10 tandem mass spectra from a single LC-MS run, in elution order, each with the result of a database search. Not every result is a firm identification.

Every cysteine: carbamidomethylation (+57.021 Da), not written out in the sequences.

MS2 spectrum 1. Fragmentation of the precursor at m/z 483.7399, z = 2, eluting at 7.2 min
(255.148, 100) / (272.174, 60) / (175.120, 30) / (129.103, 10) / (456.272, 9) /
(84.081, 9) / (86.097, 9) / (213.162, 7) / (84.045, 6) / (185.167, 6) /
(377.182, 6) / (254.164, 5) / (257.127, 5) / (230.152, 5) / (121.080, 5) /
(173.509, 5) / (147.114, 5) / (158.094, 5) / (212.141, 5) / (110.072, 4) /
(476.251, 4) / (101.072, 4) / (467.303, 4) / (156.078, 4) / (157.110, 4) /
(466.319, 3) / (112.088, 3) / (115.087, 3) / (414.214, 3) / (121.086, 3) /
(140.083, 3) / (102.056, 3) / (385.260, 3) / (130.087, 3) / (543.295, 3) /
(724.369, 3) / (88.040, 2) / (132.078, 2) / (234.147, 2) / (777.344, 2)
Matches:
- NQSQQFSK (fairly confident)
Molecular formula: C40H63N13O15 | Theoretical neutral mass: 965.4567 Da | Backbone bonds with an ion: 3 of 7
Fragment matches: 84.045: immonium Q-NH3, 84.081: immonium K-NH3, 101.072: immonium Q, 129.103: y(1)-H2O, 130.087: y(1)-NH3, 147.114: y(1), 234.147: y(2), 724.369: y(6)

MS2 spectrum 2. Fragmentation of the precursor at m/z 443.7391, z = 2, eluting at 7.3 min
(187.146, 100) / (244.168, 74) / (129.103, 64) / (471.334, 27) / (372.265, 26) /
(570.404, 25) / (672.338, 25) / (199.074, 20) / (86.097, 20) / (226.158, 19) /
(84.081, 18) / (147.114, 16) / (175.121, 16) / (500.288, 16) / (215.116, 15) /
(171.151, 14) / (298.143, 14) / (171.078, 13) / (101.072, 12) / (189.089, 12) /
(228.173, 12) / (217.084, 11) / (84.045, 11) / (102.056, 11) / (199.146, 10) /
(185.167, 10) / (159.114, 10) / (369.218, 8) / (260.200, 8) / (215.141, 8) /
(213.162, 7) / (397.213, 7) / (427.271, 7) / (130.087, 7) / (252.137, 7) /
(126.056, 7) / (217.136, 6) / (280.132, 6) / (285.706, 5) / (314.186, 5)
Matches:
- TIGDGPQAK (fairly confident)
Molecular formula: C37H63N11O14 | Theoretical neutral mass: 885.4556 Da | Backbone bonds with an ion: 3 of 8
Fragment matches: 84.045: immonium Q-NH3, 84.081: immonium K-NH3, 86.097: immonium L/I, 101.072: immonium Q, 129.103: y(1)-H2O, 130.087: y(1)-NH3, 147.114: y(1), 187.146: a(2), 215.141: b(2), 244.168: a(3), 500.288: y(5), 672.338: y(7)

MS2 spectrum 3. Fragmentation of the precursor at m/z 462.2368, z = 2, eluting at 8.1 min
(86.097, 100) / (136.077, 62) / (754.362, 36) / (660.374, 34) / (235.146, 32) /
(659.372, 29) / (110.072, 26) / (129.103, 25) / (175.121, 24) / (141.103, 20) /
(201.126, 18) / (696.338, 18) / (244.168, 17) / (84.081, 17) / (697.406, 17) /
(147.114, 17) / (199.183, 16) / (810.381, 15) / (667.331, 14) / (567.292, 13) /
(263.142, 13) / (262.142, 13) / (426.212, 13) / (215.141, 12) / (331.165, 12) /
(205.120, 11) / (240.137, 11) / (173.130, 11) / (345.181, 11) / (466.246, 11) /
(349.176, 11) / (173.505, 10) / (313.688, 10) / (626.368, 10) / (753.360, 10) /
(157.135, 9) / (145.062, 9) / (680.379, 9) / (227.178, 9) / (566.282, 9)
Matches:
- LNETYQR (confident)
Molecular formula: C39H62N12O14 | Theoretical neutral mass: 922.4508 Da | Backbone bonds with an ion: 5 of 6
Fragment matches: 86.097: immonium L/I, 136.077: immonium Y, 175.121: y(1), 466.246: y(3), 567.292: y(4), 696.338: y(5), 810.381: y(6)

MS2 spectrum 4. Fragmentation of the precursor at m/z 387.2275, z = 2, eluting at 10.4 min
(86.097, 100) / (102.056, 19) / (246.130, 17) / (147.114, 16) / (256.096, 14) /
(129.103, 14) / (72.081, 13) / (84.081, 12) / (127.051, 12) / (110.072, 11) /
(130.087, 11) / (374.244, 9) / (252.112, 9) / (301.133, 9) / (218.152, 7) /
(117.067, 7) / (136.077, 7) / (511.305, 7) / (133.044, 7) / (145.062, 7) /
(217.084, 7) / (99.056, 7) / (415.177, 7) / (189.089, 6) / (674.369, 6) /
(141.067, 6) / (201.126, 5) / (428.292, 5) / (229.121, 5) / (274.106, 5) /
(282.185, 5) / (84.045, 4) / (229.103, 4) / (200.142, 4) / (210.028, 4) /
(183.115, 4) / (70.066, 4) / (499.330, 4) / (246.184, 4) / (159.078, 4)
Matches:
- ADVELVK (tentative)
- TSPIEVK (doubtful)
Fragment matches, assuming the first: 72.081: immonium V, 84.045: immonium E-H2O, 84.081: immonium K-NH3, 86.097: immonium L/I, 102.056: immonium E, 129.103: y(1)-H2O, 130.087: y(1)-NH3, 147.114: y(1), 159.078: a(2), 246.184: y(2), 415.177: b(4)

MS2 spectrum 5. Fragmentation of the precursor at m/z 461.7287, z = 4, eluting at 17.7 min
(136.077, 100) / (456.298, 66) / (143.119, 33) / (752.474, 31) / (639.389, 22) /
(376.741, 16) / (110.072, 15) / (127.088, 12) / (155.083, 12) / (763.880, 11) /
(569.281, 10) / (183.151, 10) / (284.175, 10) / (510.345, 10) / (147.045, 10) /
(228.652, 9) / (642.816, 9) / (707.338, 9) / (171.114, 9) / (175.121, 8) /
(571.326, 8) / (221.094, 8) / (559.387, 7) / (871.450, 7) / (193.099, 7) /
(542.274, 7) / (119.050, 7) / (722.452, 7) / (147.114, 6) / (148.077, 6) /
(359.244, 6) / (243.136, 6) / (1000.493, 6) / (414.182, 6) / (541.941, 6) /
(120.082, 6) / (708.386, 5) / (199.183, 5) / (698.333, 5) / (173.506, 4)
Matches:
- YGPLEFHEYHDPALR (confident)
Molecular formula: C86H118N22O24 | Theoretical neutral mass: 1842.8689 Da | Backbone bonds with an ion: 11 of 14
Fragment matches: 110.072: immonium H, 120.082: immonium F, 127.088: internal-GP-CO, 136.077: immonium Y, 155.083: internal-GP, 175.121: y(1), 193.099: a(2), 221.094: b(2), 228.652: y(4)²⁺, 243.136: internal-LE, 359.244: y(3), 414.182: internal-EFH, 456.298: y(4), 541.941: y(13)³⁺, 542.274: y(13)³⁺ iso1, 569.281: y(9)²⁺, 571.326: y(5), 642.816: y(10)²⁺, 698.333: y(11)-H2O²⁺, 708.386: y(6), 763.880: y(12)²⁺, 871.450: y(7), 1000.493: y(8)

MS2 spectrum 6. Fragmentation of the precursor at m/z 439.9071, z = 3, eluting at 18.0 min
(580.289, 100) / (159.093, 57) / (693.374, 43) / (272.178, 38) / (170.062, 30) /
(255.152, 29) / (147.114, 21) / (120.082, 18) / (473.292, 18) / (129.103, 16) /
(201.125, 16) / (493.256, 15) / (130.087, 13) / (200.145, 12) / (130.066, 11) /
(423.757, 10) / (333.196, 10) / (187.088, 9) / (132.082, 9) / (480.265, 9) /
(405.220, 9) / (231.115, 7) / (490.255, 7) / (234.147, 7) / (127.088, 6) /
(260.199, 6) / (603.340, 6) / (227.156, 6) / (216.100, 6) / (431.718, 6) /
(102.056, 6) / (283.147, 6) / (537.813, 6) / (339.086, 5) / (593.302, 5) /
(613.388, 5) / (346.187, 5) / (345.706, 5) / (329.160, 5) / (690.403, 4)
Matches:
- NEEVRPIFWK (confident)
Molecular formula: C62H92N16O16 | Theoretical neutral mass: 1316.6877 Da | Backbone bonds with an ion: 7 of 9
Fragment matches: 102.056: immonium E, 120.082: immonium F, 129.103: y(1)-H2O, 130.087: y(1)-NH3, 147.114: y(1), 159.093: immonium W, 216.100: a(2), 333.196: y(2), 345.706: y(5)²⁺, 423.757: y(6)²⁺, 473.292: y(7)²⁺, 480.265: y(3), 537.813: y(8)²⁺, 690.403: y(5)
Likely co-fragmented peptide: WLSFNGR, 2+, precursor 440.23. Ions: 346.187: y(3), 493.256: y(4), 580.289: y(5), 693.374: y(6)

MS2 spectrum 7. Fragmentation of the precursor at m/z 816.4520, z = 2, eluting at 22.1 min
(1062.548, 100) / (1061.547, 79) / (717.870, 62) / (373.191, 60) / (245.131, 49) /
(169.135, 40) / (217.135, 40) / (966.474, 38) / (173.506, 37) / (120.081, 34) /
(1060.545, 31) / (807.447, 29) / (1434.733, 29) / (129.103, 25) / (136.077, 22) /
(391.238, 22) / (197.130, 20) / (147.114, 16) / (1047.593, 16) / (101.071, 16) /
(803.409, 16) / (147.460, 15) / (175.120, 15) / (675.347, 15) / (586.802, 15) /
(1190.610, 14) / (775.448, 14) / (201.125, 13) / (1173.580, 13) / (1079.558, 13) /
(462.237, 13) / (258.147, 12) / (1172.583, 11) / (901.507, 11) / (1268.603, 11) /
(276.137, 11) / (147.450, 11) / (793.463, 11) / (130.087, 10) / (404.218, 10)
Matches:
- QPVIM(ox)SGLGTGLAPFK (tentative)
Fragment matches: 101.071: a(1), 120.081: immonium F, 129.103: y(1)-H2O, 130.087: y(1)-NH3, 147.114: y(1), 391.238: y(3), 807.447: prec-H2O²⁺, 1047.593: y(11)

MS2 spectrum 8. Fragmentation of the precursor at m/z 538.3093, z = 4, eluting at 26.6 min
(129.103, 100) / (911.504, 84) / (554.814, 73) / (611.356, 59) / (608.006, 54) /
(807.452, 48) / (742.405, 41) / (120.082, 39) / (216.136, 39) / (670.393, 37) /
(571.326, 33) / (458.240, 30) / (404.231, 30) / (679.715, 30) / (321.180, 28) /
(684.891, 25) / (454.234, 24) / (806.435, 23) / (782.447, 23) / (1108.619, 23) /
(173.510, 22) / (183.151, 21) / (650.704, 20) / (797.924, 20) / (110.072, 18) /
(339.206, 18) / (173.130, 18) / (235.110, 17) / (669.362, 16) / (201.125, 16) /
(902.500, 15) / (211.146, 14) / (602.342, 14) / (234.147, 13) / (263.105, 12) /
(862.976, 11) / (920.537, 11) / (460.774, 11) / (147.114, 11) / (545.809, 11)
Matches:
- LSKPLQDFLSTLHVIHSSK (confident)
Molecular formula: C98H160N26O28 | Theoretical neutral mass: 2149.1895 Da | Backbone bonds with an ion: 17 of 18
Fragment matches: 110.072: immonium H, 120.082: immonium F, 129.103: y(1)-H2O, 147.114: y(1), 173.130: a(2), 183.151: internal-PL-CO, 201.125: b(2), 211.146: internal-PL, 216.136: y(2)-H2O, 234.147: y(2), 235.110: internal-DF-CO, 263.105: internal-DF, 321.180: y(3), 339.206: internal-PLQ, 404.231: y(7)²⁺, 454.234: internal-PLQD, 458.240: y(4), 460.774: y(8)²⁺, 545.809: y(10)-H2O²⁺, 554.814: y(10)²⁺, 571.326: y(5), 608.006: y(16)³⁺, 611.356: y(11)²⁺, 650.704: y(17)³⁺, 670.393: y(6), 679.715: y(18)³⁺, 684.891: y(12)²⁺, 742.405: y(13)²⁺, 782.447: b(7), 797.924: y(14)-NH3²⁺, 806.435: y(14)²⁺, 807.452: y(7), 862.976: y(15)²⁺, 902.500: y(16)-H2O²⁺, 911.504: y(16)²⁺, 920.537: y(8), 1108.619: y(10)

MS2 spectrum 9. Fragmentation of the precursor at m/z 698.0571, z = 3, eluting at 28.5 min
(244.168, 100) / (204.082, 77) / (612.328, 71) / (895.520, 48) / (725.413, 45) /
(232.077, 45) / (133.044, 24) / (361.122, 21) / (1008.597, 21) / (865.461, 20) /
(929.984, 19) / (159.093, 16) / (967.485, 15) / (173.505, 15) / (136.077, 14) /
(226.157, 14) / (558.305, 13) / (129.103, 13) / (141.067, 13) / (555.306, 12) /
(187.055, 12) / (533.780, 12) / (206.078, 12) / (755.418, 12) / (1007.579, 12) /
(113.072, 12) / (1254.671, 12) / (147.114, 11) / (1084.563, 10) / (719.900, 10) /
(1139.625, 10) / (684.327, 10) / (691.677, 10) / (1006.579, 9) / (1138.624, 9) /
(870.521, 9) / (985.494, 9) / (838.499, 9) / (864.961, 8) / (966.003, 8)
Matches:
- LPETENLSTVIGILGSGVHR (fairly confident)
Molecular formula: C91H154N26O30 | Theoretical neutral mass: 2091.1324 Da | Backbone bonds with an ion: 8 of 19
Fragment matches: 555.306: y(5), 612.328: y(6), 684.327: b(6), 725.413: y(7), 838.499: y(8), 895.520: y(9), 967.485: b(9)-H2O, 985.494: b(9), 1008.597: y(10), 1084.563: b(10), 1254.671: b(12)

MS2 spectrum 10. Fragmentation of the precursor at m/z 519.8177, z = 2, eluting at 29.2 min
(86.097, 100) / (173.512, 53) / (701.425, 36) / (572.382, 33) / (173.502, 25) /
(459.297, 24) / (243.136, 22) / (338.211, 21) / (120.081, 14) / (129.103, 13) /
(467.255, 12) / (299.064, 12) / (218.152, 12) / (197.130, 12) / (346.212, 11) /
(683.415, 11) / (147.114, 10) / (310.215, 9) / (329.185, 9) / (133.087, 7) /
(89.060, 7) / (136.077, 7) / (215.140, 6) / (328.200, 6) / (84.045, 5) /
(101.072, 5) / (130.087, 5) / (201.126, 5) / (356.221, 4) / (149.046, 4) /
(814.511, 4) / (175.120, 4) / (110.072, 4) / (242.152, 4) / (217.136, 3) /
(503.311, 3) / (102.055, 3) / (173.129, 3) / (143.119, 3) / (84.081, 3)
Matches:
- (pyro)-QLIELLQAK (confident)
Molecular formula: C48H83N11O14 | Theoretical neutral mass: 1037.6121 Da | Backbone bonds with an ion: 7 of 8
Fragment matches: 84.045: a(1), 84.081: immonium K-NH3, 86.097: immonium L/I, 101.072: immonium Q, 102.055: immonium E, 129.103: y(1)-H2O, 130.087: y(1)-NH3, 147.114: y(1), 197.130: a(2), 201.126: y(2)-NH3, 215.140: internal-IE-CO, 218.152: y(2), 242.152: internal-LQ, 243.136: internal-IE, 310.215: a(3), 328.200: y(3)-H2O, 329.185: y(3)-NH3, 338.211: b(3), 346.212: y(3), 356.221: internal-LIE, 459.297: y(4), 467.255: b(4), 572.382: y(5), 683.415: y(6)-H2O, 701.425: y(6), 814.511: y(7)

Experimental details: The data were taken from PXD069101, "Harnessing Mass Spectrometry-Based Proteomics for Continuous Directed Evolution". The sample comes from Saccharomyces cerevisiae. Yeast OrthoRep populations carrying the Arabidopsis methionine synthases AtMS1 or AtMS2 were continuously evolved under rising selenomethionine in methionine-free medium. Label-free untargeted proteomics compared evolved with unevolved (starter) populations of each enzyme to assess target enzyme abundance and host methionine metabolic adaptation. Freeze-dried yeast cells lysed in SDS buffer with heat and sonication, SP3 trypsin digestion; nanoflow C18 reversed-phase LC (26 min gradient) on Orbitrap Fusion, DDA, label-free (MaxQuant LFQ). Conditions of this sample: method: nano C18 LC, Orbitrap Fusion DDA, label-free. The sample was digested using trypsin. Note that fragmentation was by HCD.